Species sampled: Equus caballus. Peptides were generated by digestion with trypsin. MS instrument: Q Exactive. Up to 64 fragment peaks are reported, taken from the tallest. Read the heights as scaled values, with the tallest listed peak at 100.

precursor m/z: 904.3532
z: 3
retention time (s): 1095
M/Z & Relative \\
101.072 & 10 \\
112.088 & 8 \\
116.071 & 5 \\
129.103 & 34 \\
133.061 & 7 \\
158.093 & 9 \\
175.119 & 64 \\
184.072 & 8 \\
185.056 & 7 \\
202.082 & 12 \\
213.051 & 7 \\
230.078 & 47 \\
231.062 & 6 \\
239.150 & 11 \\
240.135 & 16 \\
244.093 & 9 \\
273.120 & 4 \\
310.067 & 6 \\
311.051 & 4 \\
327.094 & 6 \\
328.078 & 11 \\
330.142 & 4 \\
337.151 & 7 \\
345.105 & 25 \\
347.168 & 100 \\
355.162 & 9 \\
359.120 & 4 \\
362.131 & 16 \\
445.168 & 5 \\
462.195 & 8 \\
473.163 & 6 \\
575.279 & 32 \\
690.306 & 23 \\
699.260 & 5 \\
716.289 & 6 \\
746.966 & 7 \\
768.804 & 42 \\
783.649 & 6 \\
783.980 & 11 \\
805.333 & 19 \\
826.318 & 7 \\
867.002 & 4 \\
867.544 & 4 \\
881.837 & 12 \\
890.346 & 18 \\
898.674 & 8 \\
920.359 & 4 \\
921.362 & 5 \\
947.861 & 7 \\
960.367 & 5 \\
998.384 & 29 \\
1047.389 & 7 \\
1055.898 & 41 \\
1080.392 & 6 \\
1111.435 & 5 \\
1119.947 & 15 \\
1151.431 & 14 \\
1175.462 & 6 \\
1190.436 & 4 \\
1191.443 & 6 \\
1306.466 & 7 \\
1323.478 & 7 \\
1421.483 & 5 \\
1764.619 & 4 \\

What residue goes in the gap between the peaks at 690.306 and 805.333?
Delta = 115.027; match: aspartate (D) (residue mass 115.027).

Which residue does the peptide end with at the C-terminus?
The residue is arginine (R).

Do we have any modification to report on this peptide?
Yes, the peptide bears carbamidomethylation on C16.

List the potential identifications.
NDDQKDTDQDGRGDAC(cam)DDDIDGDR, probability 99%

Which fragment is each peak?
y1+ = 175.119, y3+ = 347.168, y4+ = 462.195, y5+ = 575.279, y6+ = 690.306, y7+ = 805.333, y8+ = 920.359, y9+ = 1080.392, y10+ = 1151.431, y12+ = 1323.478, y14++ = 768.804, y15++ = 826.318, y16++ = 890.346, y17++ = 947.861, y18++ = 998.384, y19++ = 1055.898, y20++ = 1119.947, b2+ = 230.078, b3+ = 345.105, b4+ = 473.163, b6+ = 716.289, y1-NH3+ = 158.093, y2-NH3+ = 273.120, y3-NH3+ = 330.142, y4-NH3+ = 445.168, y16-NH3++ = 881.837, y19-NH3++ = 1047.389, y20-NH3++ = 1111.435, b2-NH3+ = 213.051, b3-H2O+ = 327.094, b3-NH3+ = 328.078, b6-NH3+ = 699.260, a2+ = 202.082, p-NH3+++ = 898.674, int(DD) = 231.062, int(DQ) = 244.093, int(DDQ) = 359.120, imm. Q = 101.072, imm. R-NH3 = 112.088, y8+ iso1 = 921.362

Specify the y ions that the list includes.
y1, y3, y4, y5, y6, y7, y8, y9, y10, y12, y14, y15, y16, y17, y18, y19 and y20.

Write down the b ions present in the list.
b2, b3, b4 and b6.

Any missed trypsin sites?
It contains 2, located after K5 and R12.